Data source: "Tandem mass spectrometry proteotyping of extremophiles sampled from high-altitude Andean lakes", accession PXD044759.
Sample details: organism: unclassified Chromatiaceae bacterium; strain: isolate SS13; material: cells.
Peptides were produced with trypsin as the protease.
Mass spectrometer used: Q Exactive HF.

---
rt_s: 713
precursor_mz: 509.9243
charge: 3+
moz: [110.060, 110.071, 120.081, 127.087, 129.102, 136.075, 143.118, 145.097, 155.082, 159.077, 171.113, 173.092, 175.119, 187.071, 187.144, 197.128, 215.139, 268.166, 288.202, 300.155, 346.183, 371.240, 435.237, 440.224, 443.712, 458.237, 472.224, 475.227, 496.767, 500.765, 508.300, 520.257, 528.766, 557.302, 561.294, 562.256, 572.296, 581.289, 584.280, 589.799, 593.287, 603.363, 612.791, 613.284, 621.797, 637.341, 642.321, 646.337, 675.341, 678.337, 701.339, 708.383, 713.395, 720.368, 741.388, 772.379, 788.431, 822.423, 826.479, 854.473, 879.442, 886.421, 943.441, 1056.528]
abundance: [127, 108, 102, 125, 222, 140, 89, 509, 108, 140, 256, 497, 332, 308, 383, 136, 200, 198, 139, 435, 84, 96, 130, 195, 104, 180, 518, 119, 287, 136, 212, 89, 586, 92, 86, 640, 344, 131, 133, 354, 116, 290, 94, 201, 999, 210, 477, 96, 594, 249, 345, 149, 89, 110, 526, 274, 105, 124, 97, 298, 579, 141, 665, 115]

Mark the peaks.
y1+ +R	175.119
y2+ +L	288.202
y3+ +M(+15.99)	435.237
y4+ +H	572.296
y5+ +E	701.339
y6+ +A	772.379
y7+ +N	886.421
y7++	443.712
y8+ +G	943.441
y8++	472.224
y9+ +I	1056.528
y9++	528.766
y10++ +E	593.287
y11++ +G	621.797
y12++ +I	678.337
b2+ +AT	173.092
y3-CH4SO+	371.240
y4-CH4SO+	508.300
y5-CH4SO+	637.341
y6-CH4SO+	708.383
y7-CH4SO+	822.423
y8-CH4SO+	879.442
y8-CH4SO++	440.224
y9-CH4SO++	496.767
y9-NH3++	520.257
y10-H2O++	584.280
y11-CH4SO++	589.799
y11-H2O++	612.791
y11-NH3++	613.284
y12-CH4SO++	646.337
b2-H2O+	155.082
b3-H2O+	268.166
a2+	145.097
internal-IG-CO	143.118
internal-GE-CO	159.077
internal-IG	171.113
internal-GE	187.071
internal-TI-CO	187.144
internal-TI-H2O	197.128
internal-TI	215.139
internal-IGE	300.155
Imm-H	110.071

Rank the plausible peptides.
ATIGEIGNAEHM(+15.99)LR (highly likely, 85%); ATLGEIGNAEHM(+15.99)LR (less likely, 10%)
The sequence fits with Ile and with Leu.

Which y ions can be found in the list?
y1, y2, y3, y4, y5, y6, y7, y8, y9, y10, y11 and y12.

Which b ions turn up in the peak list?
b2.